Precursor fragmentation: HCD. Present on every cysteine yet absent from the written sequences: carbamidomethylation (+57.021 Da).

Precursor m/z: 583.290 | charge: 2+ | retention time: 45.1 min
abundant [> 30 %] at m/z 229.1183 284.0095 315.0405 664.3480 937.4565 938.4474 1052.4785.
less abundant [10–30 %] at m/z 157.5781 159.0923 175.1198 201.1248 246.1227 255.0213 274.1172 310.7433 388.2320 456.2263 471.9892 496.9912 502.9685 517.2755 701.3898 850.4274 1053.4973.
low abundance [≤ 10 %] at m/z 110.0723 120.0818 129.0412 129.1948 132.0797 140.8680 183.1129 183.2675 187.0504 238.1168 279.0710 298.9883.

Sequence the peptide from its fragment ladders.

Precursor m/z 583.290 at 2+ works out to 1164.565 Da neutral mass.

With water plus a proton (19.018) as the starting point, the y ladder from the C-terminus reads:
y1 175.1198: +156.1020 = R
y3 388.2320: +213.1122 = tentatively G + R, or N + V, order unknown
y4 517.2755: +129.0435 = E
y5 664.3480: +147.0725 = F
y6 850.4274: +186.0794 = W
y7 937.4565: +87.0291 = S
y8 1052.4785: +115.0220 = D
From the last y ion up to MH+: 113.09 = L/I

Sequence with mass gaps: LDSWFE[gap 213.1122]R. Read L as L or I.

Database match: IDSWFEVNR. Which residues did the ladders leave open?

- VN: calculated 213.111, observed 213.1122
Whole peptide: calculated 1164.556 Da, measured 1164.565.

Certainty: 99%
Identified fragments:
120.08  Imm-F
159.09  Imm-W
175.12  y1
201.12  a2
229.12  b2
388.23  y3
517.28  y4
664.35  y5
850.43  y6
937.46  y7
1052.48  y8